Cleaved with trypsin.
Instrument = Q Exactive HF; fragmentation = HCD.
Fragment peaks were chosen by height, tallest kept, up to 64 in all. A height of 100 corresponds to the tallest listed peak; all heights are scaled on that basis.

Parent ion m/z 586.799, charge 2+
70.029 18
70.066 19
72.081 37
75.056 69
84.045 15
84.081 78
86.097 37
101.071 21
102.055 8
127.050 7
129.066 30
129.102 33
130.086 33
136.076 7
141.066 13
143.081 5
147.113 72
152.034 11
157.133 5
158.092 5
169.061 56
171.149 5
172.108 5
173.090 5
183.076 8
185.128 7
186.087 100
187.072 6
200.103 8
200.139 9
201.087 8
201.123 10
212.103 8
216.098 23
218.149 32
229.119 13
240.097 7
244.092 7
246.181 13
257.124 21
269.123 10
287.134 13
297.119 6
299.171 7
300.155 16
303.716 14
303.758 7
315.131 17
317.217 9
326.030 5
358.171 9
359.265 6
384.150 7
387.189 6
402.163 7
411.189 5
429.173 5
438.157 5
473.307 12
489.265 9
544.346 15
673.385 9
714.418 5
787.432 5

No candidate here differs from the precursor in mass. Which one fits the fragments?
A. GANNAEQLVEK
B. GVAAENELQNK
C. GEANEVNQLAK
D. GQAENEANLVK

Answer: D
The counts of b and y ions that match are 2 for A, 2 for B, 3 for C and 9 for D.

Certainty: almost certain, 99%
Marked peaks: b_2 = 186.09; imm. K-NH3 = 84.08; y_1 = 147.11; b_2-NH3 = 169.06; imm. V = 72.08; imm. L/I = 86.10; y_1-NH3 = 130.09; y_1-H2O = 129.10; b_3 = 257.12; imm. Q = 101.07; int. AEN = 315.13; imm. E-H2O = 84.05; y_5 = 544.35; y_2 = 246.18; y_4 = 473.31; y_6 = 673.39; imm. E = 102.06; b_3-NH3 = 240.10; int. ANL = 299.17; int. AEN-H2O = 297.12; y_3 = 359.27; a_2 = 158.09; int. NEAN = 429.17; y_7 = 787.43